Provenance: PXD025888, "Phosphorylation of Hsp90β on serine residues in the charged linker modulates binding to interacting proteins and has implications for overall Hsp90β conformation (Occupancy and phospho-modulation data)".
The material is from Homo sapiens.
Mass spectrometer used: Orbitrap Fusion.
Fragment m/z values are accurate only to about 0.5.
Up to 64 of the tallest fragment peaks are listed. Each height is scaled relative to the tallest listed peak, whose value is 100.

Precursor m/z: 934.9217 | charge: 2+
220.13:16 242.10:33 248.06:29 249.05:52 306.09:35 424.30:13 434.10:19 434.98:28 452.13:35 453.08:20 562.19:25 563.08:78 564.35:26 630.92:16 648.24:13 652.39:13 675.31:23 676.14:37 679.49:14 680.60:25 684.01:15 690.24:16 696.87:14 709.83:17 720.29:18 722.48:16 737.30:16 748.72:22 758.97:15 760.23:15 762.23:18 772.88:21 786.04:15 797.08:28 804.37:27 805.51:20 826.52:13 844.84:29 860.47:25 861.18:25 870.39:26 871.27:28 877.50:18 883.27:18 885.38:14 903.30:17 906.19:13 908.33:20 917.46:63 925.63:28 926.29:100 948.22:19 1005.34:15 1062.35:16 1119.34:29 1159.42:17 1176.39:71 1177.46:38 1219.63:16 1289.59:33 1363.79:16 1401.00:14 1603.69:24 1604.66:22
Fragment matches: y2 = 242.10 | b2-H2O = 248.06 | b2-NH3 = 249.05 | b3-NH3 = 306.09 | b4-H2O = 434.10 | b4-NH3 = 434.98 | b4 = 452.13 | b5-H2O = 562.19 | b5-NH3 = 563.08 | b6-H2O = 675.31 | b6-NH3 = 676.14 | y6 = 690.24 | y8 = 804.37 | y9 = 861.18 | b10-H2O = 903.30 | precursor-H2O++ = 926.29 | y10 = 948.22 | y11 = 1005.34 | y12 = 1062.35 | y13 = 1119.34 | y14-NH3 = 1159.42 | y14 = 1176.39 | y14 M+1 = 1177.46 | y15 = 1289.59 | y18 = 1603.69 | y18 M+1 = 1604.66
Peptide call: QHGEQLGGGGSGGGGYNNSK(+8) (very strong, 99%)
PTMs: a heavy SILAC label on K20; Elemental formula: C68[13C]6H113N25[15N]2O30; Mass error: -0.0 ppm; Intensity explained: 53%; Backbone bonds with an ion: 12 of 19; Source protein: Pumilio homolog 1 (PUM1, Q14671); Organism: Homo sapiens